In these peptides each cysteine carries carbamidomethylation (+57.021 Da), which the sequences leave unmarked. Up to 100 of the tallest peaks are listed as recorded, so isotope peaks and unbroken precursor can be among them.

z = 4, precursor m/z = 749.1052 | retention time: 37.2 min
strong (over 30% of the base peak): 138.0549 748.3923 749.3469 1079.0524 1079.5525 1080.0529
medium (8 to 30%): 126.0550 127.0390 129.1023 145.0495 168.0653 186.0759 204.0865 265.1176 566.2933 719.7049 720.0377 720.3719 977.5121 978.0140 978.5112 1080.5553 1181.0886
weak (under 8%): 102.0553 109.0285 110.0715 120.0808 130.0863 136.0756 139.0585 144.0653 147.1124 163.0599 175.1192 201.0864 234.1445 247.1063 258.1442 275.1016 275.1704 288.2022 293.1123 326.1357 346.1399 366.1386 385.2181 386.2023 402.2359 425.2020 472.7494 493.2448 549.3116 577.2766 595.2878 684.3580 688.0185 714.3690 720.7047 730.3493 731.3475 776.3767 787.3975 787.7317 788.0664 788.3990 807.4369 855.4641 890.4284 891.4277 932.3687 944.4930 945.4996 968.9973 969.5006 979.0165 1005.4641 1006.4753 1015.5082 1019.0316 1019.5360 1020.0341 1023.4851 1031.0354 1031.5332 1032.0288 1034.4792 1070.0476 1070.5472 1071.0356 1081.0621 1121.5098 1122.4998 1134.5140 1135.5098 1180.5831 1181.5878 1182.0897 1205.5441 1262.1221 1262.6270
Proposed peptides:
1. KFLN[+1038.3751]ESYKHEQVYIR isolated at M+1 [highly likely, 90%]
Modified residues: an N-glycan of composition HexNAc2Hex3Fuc1 on N4
Calculated monoisotopic mass: 2991.3860 Da
Matched intensity: 48%
Bonds covered: 4 of 14
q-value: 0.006
Source protein: Prostatic acid phosphatase (ACP3, P15309)
Organism: Homo sapiens
Residues the ladder does not order: K1-K8, E10-Y13
Marked peaks:
m/z 102.0553: E immonium
m/z 110.0715: H immonium
m/z 120.0808: F immonium
m/z 136.0756: Y immonium
m/z 138.0549: oxonium HexNAc fragment
m/z 139.0585: oxonium HexNAc fragment isotope
m/z 144.0653: oxonium HexNAc fragment
m/z 168.0653: oxonium HexNAc-2H2O
m/z 175.1192: y(1)
m/z 186.0759: oxonium HexNAc-H2O
m/z 204.0865: oxonium HexNAc
m/z 288.2022: y(2)
m/z 366.1386: oxonium HexHexNAc
m/z 472.7494: y(7) 2+
m/z 719.7049: Y1 3+
m/z 720.0377: Y1 3+ isotope
m/z 720.3719: Y1 3+ 2nd isotope
m/z 720.7047: Y1 3+ 3rd isotope
m/z 787.3975: Y2 3+
m/z 787.7317: Y2 3+ isotope
m/z 788.0664: Y2 3+ 2nd isotope
m/z 788.3990: Y2 3+ 3rd isotope
m/z 807.4369: y(6)
m/z 944.4930: y(7)
m/z 945.4996: y(7) isotope
m/z 977.5121: Y0 2+
m/z 978.0140: Y0 2+ isotope
m/z 978.5112: Y0 2+ 2nd isotope
m/z 979.0165: Y0 2+ 3rd isotope
m/z 1079.0524: Y1 2+
m/z 1079.5525: Y1 2+ isotope
m/z 1080.0529: Y1 2+ 2nd isotope
m/z 1080.5553: Y1 2+ 3rd isotope
m/z 1180.5831: Y2 2+
m/z 1181.0886: Y2 2+ isotope
m/z 1181.5878: Y2 2+ 2nd isotope
m/z 1182.0897: Y2 2+ 3rd isotope

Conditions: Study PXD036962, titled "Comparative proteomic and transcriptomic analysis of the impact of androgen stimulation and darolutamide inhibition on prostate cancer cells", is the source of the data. Sampled organism(s): Homo sapiens. Experimental condition: strain: VCaP; material: prostate cancer cell line. The digesting enzyme was trypsin. The peptide ions were fragmented by HCD; the mass spectrometer was Q Exactive Plus.